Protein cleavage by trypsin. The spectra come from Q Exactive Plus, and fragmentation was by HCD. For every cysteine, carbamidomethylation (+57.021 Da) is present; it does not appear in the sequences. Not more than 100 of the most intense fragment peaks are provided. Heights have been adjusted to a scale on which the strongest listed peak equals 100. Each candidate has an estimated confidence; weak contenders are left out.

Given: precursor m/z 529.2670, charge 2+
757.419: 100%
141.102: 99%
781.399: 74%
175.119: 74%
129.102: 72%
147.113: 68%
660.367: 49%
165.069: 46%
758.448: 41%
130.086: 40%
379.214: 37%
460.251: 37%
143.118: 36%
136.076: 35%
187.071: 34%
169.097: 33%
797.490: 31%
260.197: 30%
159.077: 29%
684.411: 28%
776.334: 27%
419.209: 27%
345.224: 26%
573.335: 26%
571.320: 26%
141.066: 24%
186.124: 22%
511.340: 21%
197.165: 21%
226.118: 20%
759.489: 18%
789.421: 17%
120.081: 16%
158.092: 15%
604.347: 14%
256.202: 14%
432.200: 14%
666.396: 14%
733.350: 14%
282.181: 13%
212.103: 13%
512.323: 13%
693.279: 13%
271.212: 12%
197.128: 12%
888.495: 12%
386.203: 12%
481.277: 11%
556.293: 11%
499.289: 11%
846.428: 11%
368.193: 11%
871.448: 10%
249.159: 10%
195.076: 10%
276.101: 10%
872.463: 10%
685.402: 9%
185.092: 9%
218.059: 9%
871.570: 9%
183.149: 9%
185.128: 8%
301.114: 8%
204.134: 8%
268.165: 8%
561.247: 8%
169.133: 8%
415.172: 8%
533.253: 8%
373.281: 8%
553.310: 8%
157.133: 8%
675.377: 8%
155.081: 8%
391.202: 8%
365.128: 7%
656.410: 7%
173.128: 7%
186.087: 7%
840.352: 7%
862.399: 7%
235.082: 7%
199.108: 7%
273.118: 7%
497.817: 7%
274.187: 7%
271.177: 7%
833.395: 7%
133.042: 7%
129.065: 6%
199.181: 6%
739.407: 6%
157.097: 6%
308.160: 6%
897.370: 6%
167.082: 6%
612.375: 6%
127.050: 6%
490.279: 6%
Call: GENPSIDAVR
Posterior probability: 0.99
PTMs: none; Formula: C43H72N14O17; Precursor mass error: -0.5 ppm; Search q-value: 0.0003; Residues whose order the peaks leave open: G1-E2
Ion assignments:
| m/z | ion |
|---|---|
| 175.119 | y1 |
| 274.187 | y2 |
| 345.224 | y3 |
| 460.251 | y4 |
| 573.335 | y5 |
| 660.367 | y6 |
| 757.419 | y7 |
| 379.214 | y7^2 |
| 187.071 | b2 |
| 301.114 | b3 |
| 158.092 | y1-NH3 |
| 739.407 | y7-H2O |
| 159.077 | a2 |
| 273.118 | a3 |